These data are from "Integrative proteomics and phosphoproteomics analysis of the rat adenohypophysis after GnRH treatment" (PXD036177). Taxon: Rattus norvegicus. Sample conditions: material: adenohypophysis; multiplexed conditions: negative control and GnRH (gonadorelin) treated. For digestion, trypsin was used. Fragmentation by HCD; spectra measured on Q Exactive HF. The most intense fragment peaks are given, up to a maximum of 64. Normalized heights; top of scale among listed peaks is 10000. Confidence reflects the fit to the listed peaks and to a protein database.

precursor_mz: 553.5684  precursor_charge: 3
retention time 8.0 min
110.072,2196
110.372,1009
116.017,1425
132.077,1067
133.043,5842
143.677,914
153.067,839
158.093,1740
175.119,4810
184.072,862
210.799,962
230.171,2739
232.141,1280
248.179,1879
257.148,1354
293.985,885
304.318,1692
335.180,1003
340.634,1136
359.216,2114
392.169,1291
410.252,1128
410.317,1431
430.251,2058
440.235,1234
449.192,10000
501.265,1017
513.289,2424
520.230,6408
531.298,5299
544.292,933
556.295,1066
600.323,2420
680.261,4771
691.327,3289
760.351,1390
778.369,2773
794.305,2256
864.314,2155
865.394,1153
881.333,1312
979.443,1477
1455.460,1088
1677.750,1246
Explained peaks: 175.119 (y1), 232.141 (y2), 392.169 (y3), 449.192 (y4), 520.230 (y5), 680.261 (y6), 340.634 (y6^2), 794.305 (y7), 881.333 (y8), 359.216 (b1), 430.251 (b2), 531.298 (b3), 691.327 (b4), 778.369 (b5), 865.394 (b6), 979.443 (b7), 158.093 (y1-NH3), 864.314 (y8-NH3), 513.289 (b3-H2O), 760.351 (b5-H2O), 133.043 (imm C(cam)), 230.171 (whole tag)
Proposed sequence: [TMT6plex]-EATC[Carbamidomethyl]SSNC[Carbamidomethyl]AGC[Carbamidomethyl]GR (confidence 0.99)
Formula: C58[13C]4H104N21[15N]O25S3 | Error: +1.4 ppm | Intensity explained: 71% | Bonds covered: 12 of 12 | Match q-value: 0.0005 | Protein: Actin-binding LIM protein 1 (Ablim1, A0A8I5Y6A1) | Residues: 246-258 | Organism: Rattus norvegicus | Precursor neutral mass: 1657.683 Da